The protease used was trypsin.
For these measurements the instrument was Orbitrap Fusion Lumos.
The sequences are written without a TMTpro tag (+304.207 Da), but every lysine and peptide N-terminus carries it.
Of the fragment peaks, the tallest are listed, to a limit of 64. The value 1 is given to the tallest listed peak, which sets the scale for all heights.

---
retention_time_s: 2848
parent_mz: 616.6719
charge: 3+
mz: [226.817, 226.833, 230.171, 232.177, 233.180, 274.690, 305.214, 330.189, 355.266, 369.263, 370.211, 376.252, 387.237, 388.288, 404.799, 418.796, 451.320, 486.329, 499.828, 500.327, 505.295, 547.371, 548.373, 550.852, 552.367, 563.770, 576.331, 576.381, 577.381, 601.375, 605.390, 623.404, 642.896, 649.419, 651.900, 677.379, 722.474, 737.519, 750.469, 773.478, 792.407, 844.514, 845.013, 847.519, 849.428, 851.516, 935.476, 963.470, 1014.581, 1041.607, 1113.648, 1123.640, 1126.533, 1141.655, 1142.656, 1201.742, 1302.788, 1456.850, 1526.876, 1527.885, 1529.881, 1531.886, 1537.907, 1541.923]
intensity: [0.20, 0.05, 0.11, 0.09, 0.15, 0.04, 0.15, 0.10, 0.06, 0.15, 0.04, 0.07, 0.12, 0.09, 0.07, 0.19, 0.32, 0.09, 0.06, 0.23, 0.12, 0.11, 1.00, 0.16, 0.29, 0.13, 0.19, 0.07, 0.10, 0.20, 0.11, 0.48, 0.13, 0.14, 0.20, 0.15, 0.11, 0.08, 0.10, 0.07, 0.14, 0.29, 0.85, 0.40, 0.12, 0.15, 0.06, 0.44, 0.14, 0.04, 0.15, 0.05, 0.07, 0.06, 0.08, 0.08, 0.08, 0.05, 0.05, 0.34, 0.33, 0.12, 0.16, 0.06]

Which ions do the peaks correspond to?
451.32	y1 +K
552.37	y2 +T
623.40	y3 +A
722.47	y4 +V
376.25	b1 +A
505.30	b2 +E
576.33	b3 +A
677.38	b4 +T
792.41	b5 +D
849.43	b6 +G
963.47	b7 +N
1126.53	b8 +Y
605.39	y3-H2O
935.48	a7
305.21	intact tag

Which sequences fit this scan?
AEATDGNYVATK
Probability correct: 99%
Not ruled out: none